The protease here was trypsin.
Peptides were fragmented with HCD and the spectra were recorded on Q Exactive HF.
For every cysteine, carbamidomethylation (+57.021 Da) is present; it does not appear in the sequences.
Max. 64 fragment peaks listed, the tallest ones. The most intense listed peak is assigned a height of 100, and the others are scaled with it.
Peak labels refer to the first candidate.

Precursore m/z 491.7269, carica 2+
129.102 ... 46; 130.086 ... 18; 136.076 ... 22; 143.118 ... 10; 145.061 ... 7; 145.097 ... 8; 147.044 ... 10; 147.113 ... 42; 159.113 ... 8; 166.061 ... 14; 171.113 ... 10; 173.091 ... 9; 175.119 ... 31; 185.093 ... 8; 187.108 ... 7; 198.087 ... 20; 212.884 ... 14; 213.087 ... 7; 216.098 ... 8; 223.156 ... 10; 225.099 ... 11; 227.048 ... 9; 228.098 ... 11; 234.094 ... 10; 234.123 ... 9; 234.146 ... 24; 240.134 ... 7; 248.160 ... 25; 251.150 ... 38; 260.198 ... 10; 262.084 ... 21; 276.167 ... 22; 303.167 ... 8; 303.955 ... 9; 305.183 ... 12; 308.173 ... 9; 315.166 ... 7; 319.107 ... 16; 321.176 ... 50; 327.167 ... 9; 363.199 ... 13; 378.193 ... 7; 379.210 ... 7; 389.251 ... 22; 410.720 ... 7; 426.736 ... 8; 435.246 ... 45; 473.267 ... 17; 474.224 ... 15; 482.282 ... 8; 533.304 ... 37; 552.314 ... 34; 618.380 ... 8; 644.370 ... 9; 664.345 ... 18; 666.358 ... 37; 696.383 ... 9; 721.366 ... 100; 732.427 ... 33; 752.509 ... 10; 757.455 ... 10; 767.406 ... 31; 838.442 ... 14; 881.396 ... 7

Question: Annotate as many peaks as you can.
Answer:
175.119: y1
234.094: a2
262.084: b2
276.167: y2
319.107: b3
363.199: y3
533.304: y5
664.345: y6
721.366: y7
881.396: y8

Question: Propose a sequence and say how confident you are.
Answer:
  TCGMGISTR | 0.99
Probably mixed in: GSATNYITR, 2+, precursor 491.75. Ions: b2 145.061, b3 216.098, y3 389.251, y4 552.314, y5 666.358, y6 767.406, y7 838.442